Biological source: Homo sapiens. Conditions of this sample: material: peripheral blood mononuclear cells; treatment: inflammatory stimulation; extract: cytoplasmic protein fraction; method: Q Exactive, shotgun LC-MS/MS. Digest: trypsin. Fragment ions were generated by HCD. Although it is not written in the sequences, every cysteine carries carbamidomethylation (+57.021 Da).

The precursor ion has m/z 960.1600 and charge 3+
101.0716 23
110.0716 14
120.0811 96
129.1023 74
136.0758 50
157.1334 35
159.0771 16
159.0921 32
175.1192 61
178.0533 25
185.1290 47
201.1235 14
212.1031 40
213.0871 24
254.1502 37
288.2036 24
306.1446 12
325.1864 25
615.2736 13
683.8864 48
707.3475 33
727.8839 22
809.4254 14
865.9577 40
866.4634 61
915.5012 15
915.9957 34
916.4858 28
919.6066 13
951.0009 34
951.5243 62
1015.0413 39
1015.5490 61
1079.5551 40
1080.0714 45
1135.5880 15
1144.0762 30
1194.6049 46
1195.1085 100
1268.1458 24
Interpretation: LASAFTEEQAVLYNQRVEEISPN(+0.98)IR
Match confidence: low
Close rivals: LASAFTEEQ(+0.98)AVLYNQRVEEISPNIR (very low); LASAFTEEQAVLYN(+0.98)QRVEEISPNIR (very low); LASAFTEEQAVLYNQ(+0.98)RVEEISPNIR (very low)
Precursor neutral mass: 2877.458 Da
Assigned peaks (first sequence): 175.1192 y1; 288.2036 y2; 866.4634 y14++; 915.9957 y15++; 951.5243 y16++; 1015.5490 y17++; 1080.0714 y18++; 1195.1085 y20++; 185.1290 b2; 1135.5880 y19-H2O++; 254.1502 b3-H2O; 325.1864 b4-H2O; 157.1334 a2; 159.0771 AS internal; 201.1235 IS internal; 213.0871 PN(+0.98) internal; 306.1446 SAF internal; 101.0716 immonium Q; 120.0811 immonium F; 136.0758 immonium Y